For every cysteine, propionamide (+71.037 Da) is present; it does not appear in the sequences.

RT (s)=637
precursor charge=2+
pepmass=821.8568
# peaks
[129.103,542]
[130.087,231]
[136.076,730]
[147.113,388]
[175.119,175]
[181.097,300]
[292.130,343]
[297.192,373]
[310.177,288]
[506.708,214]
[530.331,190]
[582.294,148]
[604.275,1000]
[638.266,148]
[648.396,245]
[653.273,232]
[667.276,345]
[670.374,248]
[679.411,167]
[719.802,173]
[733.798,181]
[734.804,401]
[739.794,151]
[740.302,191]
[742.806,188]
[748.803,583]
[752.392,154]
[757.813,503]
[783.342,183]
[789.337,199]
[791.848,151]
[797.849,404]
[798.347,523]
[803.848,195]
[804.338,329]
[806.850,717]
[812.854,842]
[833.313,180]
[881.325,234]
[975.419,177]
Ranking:
1) YQSSPAKPDSSFYK, carrying a calcium ion in place of two protons (+37.947 Da) at an undetermined site: less likely
Marked peaks:
y1-H2O	129.103
y1-NH3	130.087
imm. Y	136.076
y1	147.113
b2	292.130
PAK internal	297.192
y2	310.177
b9++	506.708
b12++	667.276
b13-H2O++	739.794
b13-H2O++ M+1	740.302
b13++	748.803
parent-H2O++	812.854
y7	881.325

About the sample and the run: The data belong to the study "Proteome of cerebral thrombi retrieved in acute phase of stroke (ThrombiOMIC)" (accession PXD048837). The sample originates from Homo sapiens. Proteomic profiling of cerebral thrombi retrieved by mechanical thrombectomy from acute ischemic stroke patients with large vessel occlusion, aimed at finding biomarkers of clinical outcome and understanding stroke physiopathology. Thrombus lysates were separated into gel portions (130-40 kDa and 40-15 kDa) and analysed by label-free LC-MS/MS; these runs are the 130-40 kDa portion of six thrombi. The sample: material: cerebral thrombus; clinical group: acute ischemic stroke with large vessel occlusion; treatment: mechanical thrombectomy; extract: gel portion 130-40 kDa, in-gel tryptic digest. Enzyme used for proteolysis: trypsin. The peptide ions were fragmented by HCD; the mass spectrometer was Q Exactive.